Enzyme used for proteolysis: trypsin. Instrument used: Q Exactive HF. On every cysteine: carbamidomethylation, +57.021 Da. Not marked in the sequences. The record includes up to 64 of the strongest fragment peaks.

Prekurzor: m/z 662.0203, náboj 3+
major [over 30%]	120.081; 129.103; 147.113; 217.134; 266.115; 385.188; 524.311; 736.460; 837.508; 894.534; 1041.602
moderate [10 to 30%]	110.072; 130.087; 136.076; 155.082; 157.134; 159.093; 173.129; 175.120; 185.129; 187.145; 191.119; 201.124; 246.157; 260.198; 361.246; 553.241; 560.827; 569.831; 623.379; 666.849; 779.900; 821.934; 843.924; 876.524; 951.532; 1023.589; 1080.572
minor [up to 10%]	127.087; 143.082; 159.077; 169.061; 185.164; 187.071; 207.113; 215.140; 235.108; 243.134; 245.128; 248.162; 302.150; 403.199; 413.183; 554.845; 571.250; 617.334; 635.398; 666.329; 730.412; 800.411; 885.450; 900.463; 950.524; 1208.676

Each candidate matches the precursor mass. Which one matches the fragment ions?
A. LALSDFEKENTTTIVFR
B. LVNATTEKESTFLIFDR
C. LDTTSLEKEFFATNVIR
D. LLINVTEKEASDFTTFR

The answer is A.

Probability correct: 0.99
Peak assignments: {"175.120": "y_1+", "635.398": "y_5+", "951.532": "y_8+", "1080.572": "y_9+", "1208.676": "y_10+", "800.411": "y_13++", "843.924": "y_14++", "900.463": "y_15++", "185.129": "b_2+", "666.329": "b_12-H2O++", "157.134": "a_2+", "120.081": "immonium F"}